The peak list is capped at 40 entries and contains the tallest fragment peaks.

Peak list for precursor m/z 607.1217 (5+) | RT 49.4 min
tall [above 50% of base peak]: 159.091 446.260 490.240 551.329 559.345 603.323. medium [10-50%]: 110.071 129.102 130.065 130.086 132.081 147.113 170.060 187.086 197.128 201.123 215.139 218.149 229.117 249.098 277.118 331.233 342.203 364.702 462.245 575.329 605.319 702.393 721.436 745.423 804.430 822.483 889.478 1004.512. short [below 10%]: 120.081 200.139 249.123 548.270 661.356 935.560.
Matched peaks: 147.113 y1; 218.149 y2; 331.233 y3; 446.260 y4; 559.345 y5; 745.423 y6; 889.478 y8; 1004.512 y9; 129.102 y1-H2O; 130.086 y1-NH3; 200.139 y2-H2O; 201.123 y2-NH3; 364.702 y6-NH3^2; 490.240 b4-H2O; 603.323 b5-H2O; 702.393 b6-H2O; 215.139 a2; 229.117 int. LD; 342.203 int. LDL; 110.071 immonium H; 159.091 immonium W
Best candidate: ELQHIVGSQHIRAEKAMVDGSWLDLAK (fairly high)
Molecular formula: C133H215N39O40S; Theoretical neutral mass: 3030.5709 Da; Bonds covered: 8 of 26; Source protein: Tumor necrosis factor ligand superfamily member 11 (TNFSF11, O14788); Species: Homo sapiens; Residues whose order the peaks leave open: E1-V18, G20-S21

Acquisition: The biological source of the sample is Homo sapiens. Protease: trypsin. The peptide ions were fragmented by HCD.